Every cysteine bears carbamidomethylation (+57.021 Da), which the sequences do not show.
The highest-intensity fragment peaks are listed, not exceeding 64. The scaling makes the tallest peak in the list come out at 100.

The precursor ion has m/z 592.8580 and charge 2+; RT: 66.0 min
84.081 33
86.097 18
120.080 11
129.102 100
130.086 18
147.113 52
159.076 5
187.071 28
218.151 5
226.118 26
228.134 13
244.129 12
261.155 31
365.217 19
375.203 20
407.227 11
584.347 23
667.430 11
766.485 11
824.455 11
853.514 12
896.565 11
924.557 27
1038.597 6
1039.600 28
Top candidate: RLVIAGGVSANK [0.90]
Mods: none | Formula: C51H93N17O15 | Calculated monoisotopic mass: 1183.7037 Da | Precursor mass error: -1.9 ppm | Backbone bonds with an ion: 5 of 11 | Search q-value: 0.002 | From protein: tRNA N6-adenosine threonylcarbamoyltransferase (tsaD, Q88QU6) | Location: 266-277 | Species: Pseudomonas putida | Observed mass: 1183.701 Da
Peak annotations: 147.113: y1+ +K, 261.155: y2+ +N, 667.430: b7+, 766.485: b8+ +V, 853.514: b9+ +S, 924.557: b10+ +A, 1038.597: b11+ +N, 129.102: y1-H2O+, 130.086: y1-NH3+, 244.129: y2-NH3+, 896.565: a10+, 584.347: precursor-NH3++, 159.076: int SA, 84.081: Imm-K-NH3, 86.097: Imm-L/I

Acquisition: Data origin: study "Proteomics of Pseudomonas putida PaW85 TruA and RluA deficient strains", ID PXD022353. Derived from Pseudomonas putida KT2440. Experimental condition: strain: PaW85 (KT2440 isogenic); material: whole cells; genotype: truA deletion; medium: M9 glucose + casamino acids; time: mid-log phase. The peptides result from digestion with trypsin. Analysis was carried out on LTQ Orbitrap XL.